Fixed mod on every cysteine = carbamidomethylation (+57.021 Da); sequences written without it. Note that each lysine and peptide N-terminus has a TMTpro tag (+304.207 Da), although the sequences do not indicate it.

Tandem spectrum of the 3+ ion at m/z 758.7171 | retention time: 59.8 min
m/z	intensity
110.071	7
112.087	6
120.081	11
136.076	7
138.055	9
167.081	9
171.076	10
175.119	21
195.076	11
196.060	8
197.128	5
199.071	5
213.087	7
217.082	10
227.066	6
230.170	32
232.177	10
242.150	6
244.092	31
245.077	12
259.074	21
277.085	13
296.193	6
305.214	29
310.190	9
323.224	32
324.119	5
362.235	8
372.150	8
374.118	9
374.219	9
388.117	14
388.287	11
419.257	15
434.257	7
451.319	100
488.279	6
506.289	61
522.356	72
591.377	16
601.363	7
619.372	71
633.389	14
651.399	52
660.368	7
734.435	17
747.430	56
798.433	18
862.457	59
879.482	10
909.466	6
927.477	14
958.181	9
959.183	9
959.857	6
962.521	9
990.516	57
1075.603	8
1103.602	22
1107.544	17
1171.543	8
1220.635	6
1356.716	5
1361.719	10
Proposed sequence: NSLQDQLDEEM(+15.99)EAK [high]
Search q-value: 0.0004
Protein's organism: Homo sapiens
Precursor neutral mass: 2273.129 Da
What each peak is: 451.319: y1 | 522.356: y2 | 651.399: y3 | 798.433: y4 | 927.477: y5 | 1171.543: y7 | 419.257: b1 | 506.289: b2 | 619.372: b3 | 747.430: b4 | 862.457: b5 | 990.516: b6 | 1103.602: b7 | 633.389: y3-H2O | 734.435: y4-CH4SO | 909.466: y5-H2O | 1107.544: y7-CH4SO | 1220.635: y8-CH4SO | 488.279: b2-H2O | 601.363: b3-H2O | 591.377: a3 | 962.521: a6 | 1075.603: a7 | 217.082: DE-CO internal | 227.066: DE-H2O internal | 242.150: LQ internal | 244.092: QD internal | 245.077: DE internal | 259.074: EM(+15.99)-H2O internal | 277.085: EM(+15.99) internal | 372.150: QDQ internal | 374.118: DEE internal | 305.214: cleaved tag

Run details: Taxonomy: Homo sapiens. The digest was prepared with trypsin. MS instrument: Orbitrap Exploris 480 | fragmentation: HCD.